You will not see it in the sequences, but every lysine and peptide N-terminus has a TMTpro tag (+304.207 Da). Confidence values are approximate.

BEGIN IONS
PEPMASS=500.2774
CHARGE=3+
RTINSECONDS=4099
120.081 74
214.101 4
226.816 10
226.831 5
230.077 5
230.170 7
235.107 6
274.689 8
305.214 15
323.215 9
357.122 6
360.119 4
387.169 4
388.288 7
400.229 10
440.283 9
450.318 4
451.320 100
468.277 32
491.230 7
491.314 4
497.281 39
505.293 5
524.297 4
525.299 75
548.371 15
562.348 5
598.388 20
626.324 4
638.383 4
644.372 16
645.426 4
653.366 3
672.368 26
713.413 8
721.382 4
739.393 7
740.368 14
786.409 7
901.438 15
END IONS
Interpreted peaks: y1 at 451.320; y2 at 598.388; y3 at 713.413; b1 at 468.277; b2 at 525.299; b3 at 672.368; b4 at 786.409; b5 at 901.438; a1 at 440.283; a3 at 644.372; internal-ND at 230.077; immonium F at 120.081; cleaved tag at 305.214
Ranked matches:
1. YGFNDFK (prob. 99%)
Chemical formula: C59[13C]14H105N11[15N]4O18 | Theoretical neutral mass: 1497.8113 Da | Error: -0.6 ppm | Cleavages seen: 6 of 6 | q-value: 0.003 | Measured neutral mass: 1497.810 Da

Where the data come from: Proteins were digested with trypsin. Acquisition instrument: Orbitrap Fusion Lumos.